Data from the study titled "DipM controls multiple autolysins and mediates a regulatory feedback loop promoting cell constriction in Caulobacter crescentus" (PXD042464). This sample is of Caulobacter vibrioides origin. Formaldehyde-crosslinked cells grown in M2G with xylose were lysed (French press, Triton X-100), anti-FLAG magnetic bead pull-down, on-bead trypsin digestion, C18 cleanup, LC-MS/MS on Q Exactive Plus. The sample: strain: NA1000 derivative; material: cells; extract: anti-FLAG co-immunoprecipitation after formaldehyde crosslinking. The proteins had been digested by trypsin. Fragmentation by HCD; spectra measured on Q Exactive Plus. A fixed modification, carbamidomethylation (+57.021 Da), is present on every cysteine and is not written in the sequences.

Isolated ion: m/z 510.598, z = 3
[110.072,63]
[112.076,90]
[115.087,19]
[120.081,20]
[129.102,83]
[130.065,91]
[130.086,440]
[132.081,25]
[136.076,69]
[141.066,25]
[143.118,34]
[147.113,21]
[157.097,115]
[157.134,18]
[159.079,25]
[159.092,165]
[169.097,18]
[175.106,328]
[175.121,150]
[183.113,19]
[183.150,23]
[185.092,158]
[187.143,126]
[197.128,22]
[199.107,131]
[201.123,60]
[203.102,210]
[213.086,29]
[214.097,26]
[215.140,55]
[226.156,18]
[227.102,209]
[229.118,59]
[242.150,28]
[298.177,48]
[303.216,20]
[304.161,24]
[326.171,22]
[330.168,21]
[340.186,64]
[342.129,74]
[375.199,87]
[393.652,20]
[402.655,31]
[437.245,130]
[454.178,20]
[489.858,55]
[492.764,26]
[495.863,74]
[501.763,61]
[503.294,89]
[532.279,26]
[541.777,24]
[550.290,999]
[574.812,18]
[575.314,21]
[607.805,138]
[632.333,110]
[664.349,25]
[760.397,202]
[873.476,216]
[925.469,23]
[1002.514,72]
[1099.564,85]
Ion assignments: 175.121 [y1], 304.161 [y2], 375.199 [y3], 503.294 [y4], 632.333 [y5], 760.397 [y6], 873.476 [y7], 437.245 [y7++], 1002.514 [y8], 501.763 [y8++], 1099.564 [y9], 550.290 [y9++], 607.805 [y10++], 664.349 [y11++], 203.102 [b2], 492.764 [y8-H2O++], 541.777 [y9-NH3++], 185.092 [b2-H2O], 298.177 [b3-H2O], 175.106 [a2], 187.143 [TL-CO internal], 197.128 [TL-H2O internal], 199.107 [PE-CO internal], 201.123 [LD-CO internal], 213.086 [DP internal], 215.140 [TL internal], 227.102 [PE internal], 229.118 [LD internal], 242.150 [LQ internal], 326.171 [LDP internal], 330.168 [TLD internal], 340.186 [PEL internal], 342.129 [DPE internal]
Candidates, best first:
1. TTLDPELQEKAER 99%
Modifications: none
Molecular formula: C64H108N18O25
Intensity explained: 70%
Bond coverage: 11 of 12
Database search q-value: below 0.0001
Source protein: Multimodular transpeptidase-transglycosylase PBP 1A (pbp1A, A0A0H3C701)
Location: 450-462
Organism: Caulobacter vibrioides
Measured neutral mass: 1528.772 Da
Stretches of unproven order: none